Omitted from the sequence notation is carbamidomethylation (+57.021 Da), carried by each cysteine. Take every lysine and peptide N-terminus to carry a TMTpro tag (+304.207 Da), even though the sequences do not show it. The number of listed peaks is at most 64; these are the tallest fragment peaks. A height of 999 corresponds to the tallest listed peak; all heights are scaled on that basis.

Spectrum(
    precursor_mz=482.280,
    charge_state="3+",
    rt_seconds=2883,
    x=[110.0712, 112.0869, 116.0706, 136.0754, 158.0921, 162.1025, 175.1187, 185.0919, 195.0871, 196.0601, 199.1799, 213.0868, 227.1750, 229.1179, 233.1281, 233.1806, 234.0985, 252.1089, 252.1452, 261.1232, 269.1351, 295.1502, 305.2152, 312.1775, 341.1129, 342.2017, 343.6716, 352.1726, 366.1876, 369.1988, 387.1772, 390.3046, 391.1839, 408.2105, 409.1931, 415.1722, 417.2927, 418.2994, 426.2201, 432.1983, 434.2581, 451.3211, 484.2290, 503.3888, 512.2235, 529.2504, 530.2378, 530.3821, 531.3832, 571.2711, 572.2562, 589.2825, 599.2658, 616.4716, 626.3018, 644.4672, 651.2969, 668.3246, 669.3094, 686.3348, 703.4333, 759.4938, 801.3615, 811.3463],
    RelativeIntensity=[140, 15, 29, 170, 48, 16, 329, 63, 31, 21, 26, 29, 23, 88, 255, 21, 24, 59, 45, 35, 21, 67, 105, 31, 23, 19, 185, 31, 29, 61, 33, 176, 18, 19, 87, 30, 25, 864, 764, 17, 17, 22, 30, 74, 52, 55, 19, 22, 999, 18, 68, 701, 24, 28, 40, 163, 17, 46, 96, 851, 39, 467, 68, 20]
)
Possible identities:
#1 LLLDPYGGHR	very strong, 99%
PTMs: only the fixed ones | Formula: C60[13C]7H106N16[15N]2O17 | Calculated mass: 1443.8159 Da | Bond coverage: 9 of 9 | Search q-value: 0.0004 | Protein match: Mediator of RNA polymerase II transcription subunit 13-like (MED13L, Q71F56) | Residues: 1407-1416 | Taxon: Homo sapiens | Precursor neutral mass: 1443.818 Da | Residues the ladder does not order: none
Interpreted peaks: 175.1187 (y1), 312.1775 (y2), 369.1988 (y3), 426.2201 (y4), 589.2825 (y5), 686.3348 (y6), 343.6716 (y6(2+)), 801.3615 (y7), 418.2994 (b1), 531.3832 (b2), 644.4672 (b3), 759.4938 (b4), 158.0921 (y1-NH3), 352.1726 (y3-NH3), 408.2105 (y4-H2O), 409.1931 (y4-NH3), 572.2562 (y5-NH3), 669.3094 (y6-NH3), 390.3046 (a1), 503.3888 (a2), 616.4716 (a3), 185.0919 (DP-CO internal), 195.0871 (GH internal), 199.1799 (LL-CO internal), 213.0868 (DP internal), 227.1750 (LL internal), 229.1179 (LD internal), 233.1281 (PY-CO internal), 252.1089 (GGH internal), 261.1232 (PY internal), 342.2017 (LLD internal), 415.1722 (YGGH internal), 512.2235 (PYGGH internal), 110.0712 (immonium H), 112.0869 (immonium R-NH3), 136.0754 (immonium Y), 305.2152 (intact tag)

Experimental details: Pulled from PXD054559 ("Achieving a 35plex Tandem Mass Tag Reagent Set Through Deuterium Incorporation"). The sample under study is from Homo sapiens. The sample: material: cells. Protease: trypsin. Fragmentation used: HCD.